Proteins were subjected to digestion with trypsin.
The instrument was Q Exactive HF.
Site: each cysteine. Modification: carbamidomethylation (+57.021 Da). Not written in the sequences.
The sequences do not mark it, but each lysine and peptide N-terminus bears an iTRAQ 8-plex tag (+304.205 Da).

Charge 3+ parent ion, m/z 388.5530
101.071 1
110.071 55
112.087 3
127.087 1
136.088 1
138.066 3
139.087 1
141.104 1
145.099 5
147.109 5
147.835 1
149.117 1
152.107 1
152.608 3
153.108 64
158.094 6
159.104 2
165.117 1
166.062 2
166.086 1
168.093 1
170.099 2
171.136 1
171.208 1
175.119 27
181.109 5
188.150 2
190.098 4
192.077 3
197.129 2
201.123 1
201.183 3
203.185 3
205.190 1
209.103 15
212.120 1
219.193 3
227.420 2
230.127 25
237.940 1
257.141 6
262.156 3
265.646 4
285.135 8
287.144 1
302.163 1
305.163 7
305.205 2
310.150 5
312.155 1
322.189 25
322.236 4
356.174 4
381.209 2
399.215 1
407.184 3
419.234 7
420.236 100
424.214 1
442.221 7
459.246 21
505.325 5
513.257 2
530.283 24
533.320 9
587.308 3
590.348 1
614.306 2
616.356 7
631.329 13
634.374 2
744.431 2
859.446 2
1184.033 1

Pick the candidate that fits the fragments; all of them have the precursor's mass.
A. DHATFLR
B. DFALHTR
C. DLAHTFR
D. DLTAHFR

D fits best. In terms of matched b and y ions, the counts are 2 for A, 2 for B, 6 for C and 10 for D.

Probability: 99%
Explained peaks: y1 = 175.119, y2 = 322.189, y3 = 459.246, y3++ = 230.127, y4 = 530.283, y4++ = 265.646, y5 = 631.329, b1 = 420.236, b2 = 533.320, b3 = 634.374, y1-NH3 = 158.094, y2-NH3 = 305.163, y3-NH3 = 442.221, y4-NH3 = 513.257, y5-NH3 = 614.306, b3-H2O = 616.356, a2 = 505.325, int. AH-CO = 181.109, int. AH = 209.103, int. HF-CO = 257.141, int. HF = 285.135, int. TAH = 310.150, int. AHF = 356.174, Imm-H = 110.071, Imm-R-NH3 = 112.087